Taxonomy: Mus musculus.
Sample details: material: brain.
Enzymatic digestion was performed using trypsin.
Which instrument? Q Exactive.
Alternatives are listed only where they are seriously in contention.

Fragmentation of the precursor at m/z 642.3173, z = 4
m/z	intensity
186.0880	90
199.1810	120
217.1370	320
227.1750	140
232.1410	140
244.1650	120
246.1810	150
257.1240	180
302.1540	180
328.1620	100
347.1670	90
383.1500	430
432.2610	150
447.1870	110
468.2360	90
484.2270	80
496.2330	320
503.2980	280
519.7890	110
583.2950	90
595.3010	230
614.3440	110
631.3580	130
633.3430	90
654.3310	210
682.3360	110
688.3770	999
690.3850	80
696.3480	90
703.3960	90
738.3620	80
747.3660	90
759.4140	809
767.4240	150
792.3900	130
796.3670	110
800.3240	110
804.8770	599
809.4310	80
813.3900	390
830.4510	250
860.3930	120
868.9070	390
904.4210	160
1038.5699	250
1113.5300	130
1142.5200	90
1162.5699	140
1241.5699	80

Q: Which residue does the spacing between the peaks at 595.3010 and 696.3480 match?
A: Gap 101.0470: threonine (T), residue mass 101.0477.

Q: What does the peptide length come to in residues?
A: 23 residues in total.

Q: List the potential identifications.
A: MNHIVTLSEHPSFDQAAGQAWVK (confidence 0.99)

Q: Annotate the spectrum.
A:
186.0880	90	int. GQ
199.1810	120	n/a
217.1370	320	n/a
227.1750	140	n/a
232.1410	140	n/a
244.1650	120	n/a
246.1810	150	y(2)
257.1240	180	int. AGQ
302.1540	180	n/a
328.1620	100	int. QAAG
347.1670	90	n/a
383.1500	430	b(3)
432.2610	150	y(3)
447.1870	110	int. PSFD
468.2360	90	a(4)
484.2270	80	n/a
496.2330	320	b(4)
503.2980	280	y(4)
519.7890	110	n/a
583.2950	90	n/a
595.3010	230	b(5)
614.3440	110	n/a
631.3580	130	y(5)
633.3430	90	n/a
654.3310	210	n/a
682.3360	110	n/a
688.3770	999	y(6)
690.3850	80	n/a
696.3480	90	b(6)
703.3960	90	n/a
738.3620	80	b(13)-H2O++
747.3660	90	b(13)++
759.4140	809	y(7)
767.4240	150	n/a
792.3900	130	n/a
796.3670	110	b(14)-NH3++
800.3240	110	n/a
804.8770	599	b(14)++
809.4310	80	b(7)
813.3900	390	n/a
830.4510	250	y(8)
860.3930	120	b(15)-NH3++
868.9070	390	b(15)++
904.4210	160	b(16)++
1038.5699	250	n/a
1113.5300	130	n/a
1142.5200	90	n/a
1162.5699	140	b(10)
1241.5699	80	n/a

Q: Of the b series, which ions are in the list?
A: b3, b4, b5, b6, b7, b10, b13, b14, b15 and b16.

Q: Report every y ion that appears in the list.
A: y2, y3, y4, y5, y6, y7 and y8.